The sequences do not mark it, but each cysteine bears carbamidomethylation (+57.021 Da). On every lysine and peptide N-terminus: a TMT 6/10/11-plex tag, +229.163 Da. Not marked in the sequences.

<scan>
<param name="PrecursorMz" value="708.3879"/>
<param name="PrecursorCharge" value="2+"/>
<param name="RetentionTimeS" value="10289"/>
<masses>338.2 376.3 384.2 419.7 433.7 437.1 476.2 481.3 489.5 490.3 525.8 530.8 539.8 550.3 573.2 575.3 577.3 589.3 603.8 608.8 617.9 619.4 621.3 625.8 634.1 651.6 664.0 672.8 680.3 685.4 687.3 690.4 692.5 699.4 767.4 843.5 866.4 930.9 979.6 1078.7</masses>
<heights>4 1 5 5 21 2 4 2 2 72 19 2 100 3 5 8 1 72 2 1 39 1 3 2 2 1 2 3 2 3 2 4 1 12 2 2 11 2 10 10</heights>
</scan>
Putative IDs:
* DLDHGVLVVGY - firm
Mass error: -3.3 ppm | Source protein: Procathepsin L (Ctsl, P07154) | Species: Rattus norvegicus | Precursor neutral mass: 1414.761 Da | Specificity: one end was not made by the enzyme
Fragment matches: {"338.2": "y3", "550.3": "y5", "843.5": "y8", "573.2": "b3", "767.4": "b5", "384.2": "b5(2+)", "866.4": "b6", "433.7": "b6(2+)", "979.6": "b7", "490.3": "b7(2+)", "1078.7": "b8", "539.8": "b8(2+)", "589.3": "b9(2+)", "617.9": "b10(2+)", "699.4": "precursor-18(2+)"}

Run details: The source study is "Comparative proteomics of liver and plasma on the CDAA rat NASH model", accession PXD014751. The sample comes from Rattus norvegicus. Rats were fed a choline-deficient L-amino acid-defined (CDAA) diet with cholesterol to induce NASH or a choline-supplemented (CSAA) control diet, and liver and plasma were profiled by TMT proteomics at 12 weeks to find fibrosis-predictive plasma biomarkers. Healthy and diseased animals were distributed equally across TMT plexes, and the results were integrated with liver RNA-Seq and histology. Recorded for this sample: strain: Han Wistar (RjHan:WI); time: 12 weeks on diet; diet: CDAA and CSAA animals mixed in one TMT plex. The enzyme used for digestion was trypsin. Tandem mass spectra were obtained on Orbitrap Fusion Lumos by means of CID fragmentation. Fragment m/z values are accurate only to about 0.5.